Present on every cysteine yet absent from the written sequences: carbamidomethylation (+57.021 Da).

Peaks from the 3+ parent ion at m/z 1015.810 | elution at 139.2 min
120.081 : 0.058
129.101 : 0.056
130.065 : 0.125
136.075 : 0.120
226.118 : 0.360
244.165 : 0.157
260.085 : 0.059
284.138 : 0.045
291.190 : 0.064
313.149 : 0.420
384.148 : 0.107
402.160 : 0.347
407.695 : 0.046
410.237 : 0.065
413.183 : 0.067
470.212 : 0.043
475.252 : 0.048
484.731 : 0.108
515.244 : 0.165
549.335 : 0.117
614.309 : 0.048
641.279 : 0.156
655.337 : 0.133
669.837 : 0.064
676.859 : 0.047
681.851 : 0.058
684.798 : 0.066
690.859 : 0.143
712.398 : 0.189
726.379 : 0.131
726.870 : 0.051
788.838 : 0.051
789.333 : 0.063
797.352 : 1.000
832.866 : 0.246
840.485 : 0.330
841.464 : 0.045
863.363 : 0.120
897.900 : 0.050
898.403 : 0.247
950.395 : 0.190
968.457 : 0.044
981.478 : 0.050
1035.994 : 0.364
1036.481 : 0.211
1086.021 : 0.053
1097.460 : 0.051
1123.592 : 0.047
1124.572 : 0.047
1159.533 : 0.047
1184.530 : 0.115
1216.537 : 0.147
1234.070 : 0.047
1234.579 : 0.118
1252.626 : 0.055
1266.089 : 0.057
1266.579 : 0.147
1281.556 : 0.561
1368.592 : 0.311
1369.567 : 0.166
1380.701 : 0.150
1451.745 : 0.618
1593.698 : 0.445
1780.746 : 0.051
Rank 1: KPSLVSDLPWEGAAPQSPSFSGSEDSGSPK as its M+1 isotope (good, 90%)
PTMs: none | Calculated mass: 3043.4411 Da | Matched intensity: 63% | Bond coverage: 13 of 29 | Source protein: Beta-2-syntrophin (SNTB2, Q13425) | Position in protein: 206-235 | Taxon: Homo sapiens | Residues the ladder does not order: K1-D7, P9-G12, P15-Q16, G22-D25, S26-S28, P29-K30
Matched peaks: 120.081 -> immonium F | 129.101 -> y1-H2O | 226.118 -> internal PQ | 244.165 -> y2 | 260.085 -> internal DSG | 284.138 -> internal PW | 313.149 -> internal PQS | 413.183 -> internal PWE | 475.252 -> y5 | 641.279 -> y13²⁺ | 655.337 -> b12²⁺ | 681.851 -> b13-H2O²⁺ | 684.798 -> y14²⁺ | 690.859 -> b13²⁺ | 726.379 -> b14²⁺ | 788.838 -> y16-NH3²⁺ | 789.333 -> y8-NH3 | 797.352 -> y16²⁺ | 832.866 -> y17²⁺ | 840.485 -> b8 | 863.363 -> y9 | 950.395 -> y10 | 1097.460 -> y11 | 1159.533 -> y23²⁺ | 1184.530 -> y12 | 1281.556 -> y13 | 1368.592 -> y14 | 1380.701 -> b13 | 1451.745 -> b14 | 1593.698 -> y16

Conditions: Taxonomy: Homo sapiens. Digestion was done with trypsin. These are HCD spectra.